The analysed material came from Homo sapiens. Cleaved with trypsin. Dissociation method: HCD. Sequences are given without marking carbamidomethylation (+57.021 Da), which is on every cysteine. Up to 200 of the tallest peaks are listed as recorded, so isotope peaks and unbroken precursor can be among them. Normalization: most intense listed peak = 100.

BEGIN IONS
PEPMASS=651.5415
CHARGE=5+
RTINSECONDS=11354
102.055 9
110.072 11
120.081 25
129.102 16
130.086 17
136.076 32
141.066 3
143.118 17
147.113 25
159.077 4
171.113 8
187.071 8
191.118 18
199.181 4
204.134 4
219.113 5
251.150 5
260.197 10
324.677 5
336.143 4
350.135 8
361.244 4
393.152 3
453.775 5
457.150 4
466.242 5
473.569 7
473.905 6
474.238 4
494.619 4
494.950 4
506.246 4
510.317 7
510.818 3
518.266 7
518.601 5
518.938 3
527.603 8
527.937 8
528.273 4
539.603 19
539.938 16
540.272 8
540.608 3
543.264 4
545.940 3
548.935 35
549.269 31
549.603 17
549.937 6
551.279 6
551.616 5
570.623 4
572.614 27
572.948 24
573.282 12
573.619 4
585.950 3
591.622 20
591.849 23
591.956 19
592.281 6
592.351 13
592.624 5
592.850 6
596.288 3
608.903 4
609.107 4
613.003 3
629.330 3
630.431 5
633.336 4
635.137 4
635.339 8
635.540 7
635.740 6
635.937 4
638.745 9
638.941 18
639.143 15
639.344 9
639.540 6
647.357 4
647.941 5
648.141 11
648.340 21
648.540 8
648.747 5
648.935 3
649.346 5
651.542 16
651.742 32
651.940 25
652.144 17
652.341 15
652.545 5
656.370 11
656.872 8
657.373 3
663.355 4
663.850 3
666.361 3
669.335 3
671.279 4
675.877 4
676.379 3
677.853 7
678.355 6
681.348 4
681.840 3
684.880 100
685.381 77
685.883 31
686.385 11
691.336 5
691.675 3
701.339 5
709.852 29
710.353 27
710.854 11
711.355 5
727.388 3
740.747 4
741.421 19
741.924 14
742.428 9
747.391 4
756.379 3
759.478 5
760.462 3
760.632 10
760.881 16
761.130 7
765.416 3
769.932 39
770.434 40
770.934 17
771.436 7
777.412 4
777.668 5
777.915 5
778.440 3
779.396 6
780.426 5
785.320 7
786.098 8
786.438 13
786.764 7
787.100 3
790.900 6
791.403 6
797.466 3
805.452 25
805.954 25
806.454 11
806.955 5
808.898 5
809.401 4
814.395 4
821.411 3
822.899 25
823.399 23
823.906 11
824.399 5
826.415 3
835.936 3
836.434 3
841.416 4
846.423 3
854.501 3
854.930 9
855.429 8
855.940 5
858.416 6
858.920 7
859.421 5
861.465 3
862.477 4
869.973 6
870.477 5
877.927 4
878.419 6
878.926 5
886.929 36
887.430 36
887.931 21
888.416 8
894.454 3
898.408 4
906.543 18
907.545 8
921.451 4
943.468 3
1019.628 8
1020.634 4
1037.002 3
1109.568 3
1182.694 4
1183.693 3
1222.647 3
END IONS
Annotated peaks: imm E 102.055, imm H 110.072, imm F 120.081, y1-H2O 129.102, y1-NH3 130.086, imm Y 136.076, b2-CH4SO 141.066, LG-CO internal 143.118, y1 147.113, GE-CO internal 159.077, LG internal 171.113, GE internal 187.071, HL internal 251.150, y2 260.197, b6^2 336.143, GEY internal 350.135, y3 361.244, b4-CH4SO 393.152, y7^2 453.775, b4 457.150, HLTN internal 466.242, b13^3 473.569, b13^3 isotope 473.905, b13^3 2nd isotope 474.238, y12^3 494.619, y12^3 isotope 494.950, y8^2 510.317, y8^2 isotope 510.818, b15^3 548.935, b15^3 isotope 549.269, b15^3 2nd isotope 549.603, b15^3 3rd isotope 549.937, b16^3 572.614, b16^3 isotope 572.948, b16^3 2nd isotope 573.282, b16^3 3rd isotope 573.619, b17^3 591.622, y9^2 591.849, b17^3 isotope 591.956, y9^2 isotope 592.351, y9^2 2nd isotope 592.850, b10^2 596.288, y5 630.431, prec-CH4SO^5 638.745, prec-CH4SO^5 isotope 638.941, prec-CH4SO^5 2nd isotope 639.143, prec-CH4SO^5 3rd isotope 639.344, prec-H2O^5 647.941, prec-NH3^5 648.141, prec-NH3^5 isotope 648.340, prec-NH3^5 2nd isotope 648.540, prec-NH3^5 3rd isotope 648.747, prec^5 651.542, prec^5 isotope 651.742, prec^5 2nd isotope 651.940, prec^5 3rd isotope 652.144, y10^2 656.370, y10^2 isotope 656.872, y10^2 2nd isotope 657.373, b6 671.279, y11-H2O^2 675.877, y11-H2O^2 isotope 676.379, y11^2 684.880, y11^2 isotope 685.381, y11^2 2nd isotope 685.883, y11^2 3rd isotope 686.385, b20^3 691.336, b20^3 isotope 691.675, b13-NH3^2 701.339, b13^2 709.852, b13^2 isotope 710.353, b13^2 2nd isotope 710.854, b13^2 3rd isotope 711.355, y12^2 741.421, y12^2 isotope 741.924, y12^2 2nd isotope 742.428, y6 759.478, y13^2 769.932, y13^2 isotope 770.434, y13^2 2nd isotope 770.934, y13^2 3rd isotope 771.436, b7 785.320, y21^3 786.098, y21^3 isotope 786.438, y14^2 805.452, y14^2 isotope 805.954, y14^2 2nd isotope 806.454, y14^2 3rd isotope 806.955, b15^2 822.899, b15^2 isotope 823.399, b15^2 2nd isotope 823.906, b16^2 858.416, b16^2 isotope 858.920, b16^2 2nd isotope 859.421, y15-NH3^2 861.465, y15^2 869.973, y15^2 isotope 870.477, b17-H2O^2 877.927, b17-NH3^2 878.419, b17-NH3^2 isotope 878.926, b17^2 886.929, b17^2 isotope 887.430, b17^2 2nd isotope 887.931, b8 898.408, y7 906.543, y7 isotope 907.545, b18^2 943.468, y8 1019.628, y8 isotope 1020.634, y9 1182.694, y9 isotope 1183.693
Ranked matches: {"M(+15.99)GDHLTNLHRLGGPEAGLGEYLFERLTLK": "99%"}
Elemental formula: C144H229N41O43S
Theoretical neutral mass: 3252.6714 Da